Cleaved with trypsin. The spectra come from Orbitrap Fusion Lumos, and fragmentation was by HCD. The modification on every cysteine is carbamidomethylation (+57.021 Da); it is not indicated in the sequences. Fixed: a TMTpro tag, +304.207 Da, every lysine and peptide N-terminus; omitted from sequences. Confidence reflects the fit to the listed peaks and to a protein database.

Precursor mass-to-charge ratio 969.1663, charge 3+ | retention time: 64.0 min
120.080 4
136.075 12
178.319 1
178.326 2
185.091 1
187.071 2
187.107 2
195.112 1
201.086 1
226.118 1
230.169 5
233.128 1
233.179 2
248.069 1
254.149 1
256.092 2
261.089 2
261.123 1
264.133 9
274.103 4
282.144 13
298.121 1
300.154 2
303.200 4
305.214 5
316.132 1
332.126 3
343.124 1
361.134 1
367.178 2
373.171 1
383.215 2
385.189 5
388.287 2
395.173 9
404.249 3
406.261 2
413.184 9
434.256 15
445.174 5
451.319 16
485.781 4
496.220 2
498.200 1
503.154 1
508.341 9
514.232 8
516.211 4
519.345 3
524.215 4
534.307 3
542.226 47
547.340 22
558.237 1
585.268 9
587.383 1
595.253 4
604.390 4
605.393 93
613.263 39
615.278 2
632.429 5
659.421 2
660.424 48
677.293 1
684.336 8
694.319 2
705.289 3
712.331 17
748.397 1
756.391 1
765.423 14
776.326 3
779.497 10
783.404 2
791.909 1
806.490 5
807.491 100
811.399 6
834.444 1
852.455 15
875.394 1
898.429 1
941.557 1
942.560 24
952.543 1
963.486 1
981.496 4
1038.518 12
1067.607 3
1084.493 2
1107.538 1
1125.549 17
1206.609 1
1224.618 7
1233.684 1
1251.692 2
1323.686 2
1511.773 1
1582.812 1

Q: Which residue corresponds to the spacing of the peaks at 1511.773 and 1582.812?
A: The difference is 71.039, which corresponds to alanine (A), residue mass 71.037.

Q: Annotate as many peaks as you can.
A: [(451.319, "y1 +K"), (508.341, "y2 +G"), (605.393, "y3 +P"), (303.200, "y3²⁺"), (765.423, "y4 +C"), (383.215, "y4²⁺"), (852.455, "y5 +S"), (981.496, "y6 +E"), (1038.518, "y7 +G"), (1125.549, "y8 +S"), (1224.618, "y9 +V"), (1323.686, "y10 +V"), (434.256, "b1 +E"), (547.340, "b2 +L"), (660.424, "b3 +L"), (807.491, "b4 +F"), (1067.607, "b6 +YP"), (1251.692, "b8 +PS"), (1511.773, "b10 +ME"), (1582.812, "b11 +A"), (587.383, "y3-H2O"), (748.397, "y4-NH3"), (834.444, "y5-H2O"), (1107.538, "y8-H2O"), (1206.609, "y9-H2O"), (952.543, "b5-H2O"), (1233.684, "b8-H2O"), (406.261, "a1"), (519.345, "a2"), (632.429, "a3"), (779.497, "a4"), (963.486, "precursor-NH3³⁺"), (185.091, "PS internal"), (187.071, "GE internal"), (187.107, "VS internal"), (195.112, "PP internal"), (201.086, "EA internal"), (233.128, "YP-CO internal"), (248.069, "SC internal"), (256.092, "SGE-H2O internal"), (261.089, "ME internal"), (261.123, "YP internal"), (264.133, "PPS-H2O internal"), (274.103, "SGE internal"), (282.144, "PPS internal"), (298.121, "PSM-H2O internal"), (300.154, "EAV internal"), (316.132, "PSM internal"), (332.126, "MEA internal"), (361.134, "SGES internal"), (373.171, "VSGE internal"), (413.184, "PPSM internal"), (445.174, "PSME internal"), (516.211, "PSMEA internal"), (542.226, "PPSME internal"), (613.263, "PPSMEA internal"), (615.278, "PSMEAV internal"), (120.080, "imm F"), (136.075, "imm Y"), (305.214, "intact tag")]

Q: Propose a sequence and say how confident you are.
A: ELLFYPPSMEAVVSGESCPGK
Chance of being right: 0.99

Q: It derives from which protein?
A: BOS complex subunit NOMO1 (NOMO1, Q15155), residues 771 to 791 (shared; other genes: 2).

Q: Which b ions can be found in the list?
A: b1, b2, b3, b4, b6, b8, b10 and b11.

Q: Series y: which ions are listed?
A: y1, y2, y3, y4, y5, y6, y7, y8, y9 and y10.